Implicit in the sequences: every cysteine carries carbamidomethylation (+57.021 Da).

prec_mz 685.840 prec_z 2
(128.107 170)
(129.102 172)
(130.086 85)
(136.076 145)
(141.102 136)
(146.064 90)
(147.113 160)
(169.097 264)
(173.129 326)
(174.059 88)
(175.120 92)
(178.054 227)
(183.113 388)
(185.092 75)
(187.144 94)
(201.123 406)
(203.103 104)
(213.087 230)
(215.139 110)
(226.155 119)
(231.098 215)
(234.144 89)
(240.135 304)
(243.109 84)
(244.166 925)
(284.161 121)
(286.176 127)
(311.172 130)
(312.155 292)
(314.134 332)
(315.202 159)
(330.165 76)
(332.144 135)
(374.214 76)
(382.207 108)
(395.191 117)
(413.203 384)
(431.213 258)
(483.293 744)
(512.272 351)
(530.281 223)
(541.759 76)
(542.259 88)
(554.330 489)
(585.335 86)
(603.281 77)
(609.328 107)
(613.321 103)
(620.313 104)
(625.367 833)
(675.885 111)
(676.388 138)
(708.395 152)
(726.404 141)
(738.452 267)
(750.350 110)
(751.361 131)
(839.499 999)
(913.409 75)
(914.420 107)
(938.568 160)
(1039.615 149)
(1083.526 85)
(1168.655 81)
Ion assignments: 147.113 [y1]; 234.144 [y2]; 585.335 [y5]; 174.059 [b1]; 129.102 [y1-H2O]; 130.086 [y1-NH3]; 284.161 [y5-H2O²⁺]; 146.064 [a1]
Peptide matches:
  [Acetyl]-MNQEQLTHISK | 90%
Modifications: acetylation on the N-terminus
Formula: C57H95N17O20S
Theoretical neutral mass: 1369.6660 Da
Cleavages seen: 4 of 10
Protein: FHA domain-containing protein (DDB_G0280119, Q54VV1)
Taxon: Dictyostelium discoideum
Stretches of unproven order: N2-L6, T7-I9
Likely co-fragmented peptide: VTETVTIAAPAAPK [z=2] - 201.123 [b2]; 244.166 [y2]; 315.202 [y3]; 330.165 [b3]; 431.213 [b4]; 483.293 [y5]; 530.281 [b5]; 554.330 [y6]; 625.367 [y7]; 738.452 [y8]; 839.499 [y9]; 938.568 [y10]; 1039.615 [y11]; 1168.655 [y12]

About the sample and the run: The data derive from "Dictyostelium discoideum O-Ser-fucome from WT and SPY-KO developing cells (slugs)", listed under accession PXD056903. Source organism: Dictyostelium discoideum. Proteins were proteolysed with trypsin. Precursors were fragmented using HCD; instrument: Q Exactive Plus.